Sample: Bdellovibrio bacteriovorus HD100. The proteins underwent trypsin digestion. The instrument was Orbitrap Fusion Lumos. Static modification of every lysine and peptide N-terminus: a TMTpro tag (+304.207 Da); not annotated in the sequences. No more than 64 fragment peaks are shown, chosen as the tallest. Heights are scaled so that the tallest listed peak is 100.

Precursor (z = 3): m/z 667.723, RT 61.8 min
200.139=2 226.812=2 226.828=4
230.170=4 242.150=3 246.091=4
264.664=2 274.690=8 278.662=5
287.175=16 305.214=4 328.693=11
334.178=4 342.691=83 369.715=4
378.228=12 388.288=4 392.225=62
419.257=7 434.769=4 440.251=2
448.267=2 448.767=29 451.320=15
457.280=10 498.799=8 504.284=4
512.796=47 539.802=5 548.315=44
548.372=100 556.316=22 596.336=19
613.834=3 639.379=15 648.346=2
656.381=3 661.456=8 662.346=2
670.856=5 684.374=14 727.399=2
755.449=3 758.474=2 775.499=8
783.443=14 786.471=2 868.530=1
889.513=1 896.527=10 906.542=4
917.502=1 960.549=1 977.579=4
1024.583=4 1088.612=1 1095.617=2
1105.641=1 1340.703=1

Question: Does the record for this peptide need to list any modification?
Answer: Nope.

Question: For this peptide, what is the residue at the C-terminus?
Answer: Lysine (K).

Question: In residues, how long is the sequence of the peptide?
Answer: 12 residues.

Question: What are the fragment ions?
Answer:
451.32: y(1) +K
548.37: y(2) +P
274.69: y(2)(2+)
661.46: y(3) +L
775.50: y(4) +N
906.54: y(5) +M
977.58: y(6) +A
1105.64: y(7) +Q
419.26: b(1) +N
556.32: b(2) +H
278.66: b(2)(2+)
684.37: b(3) +Q
342.69: b(3)(2+)
783.44: b(4) +V
392.23: b(4)(2+)
896.53: b(5) +L
448.77: b(5)(2+)
1024.58: b(6) +Q
512.80: b(6)(2+)
1095.62: b(7) +A
548.32: b(7)(2+)
613.83: b(8)(2+) +M
1340.70: b(9) +N
670.86: b(9)(2+)
727.40: b(10)(2+) +L
758.47: y(4)-NH3
889.51: y(5)-NH3
960.55: y(6)-NH3
1088.61: y(7)-NH3
334.18: b(3)-NH3(2+)
440.25: b(5)-NH3(2+)
504.28: b(6)-NH3(2+)
539.80: b(7)-NH3(2+)
662.35: b(9)-NH3(2+)
656.38: a(3)
755.45: a(4)
868.53: a(5)
242.15: int LQ
246.09: int MN
305.21: tag ion

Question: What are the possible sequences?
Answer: NHQVLQAMNLPK (very high)

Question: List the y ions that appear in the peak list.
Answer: y1, y2, y3, y4, y5, y6 and y7.

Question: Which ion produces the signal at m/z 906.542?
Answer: m/z 906.542 = y(5); the last 5 residues (MNLPK), charge 1+.

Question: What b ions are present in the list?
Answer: b1, b2, b3, b4, b5, b6, b7, b8, b9 and b10.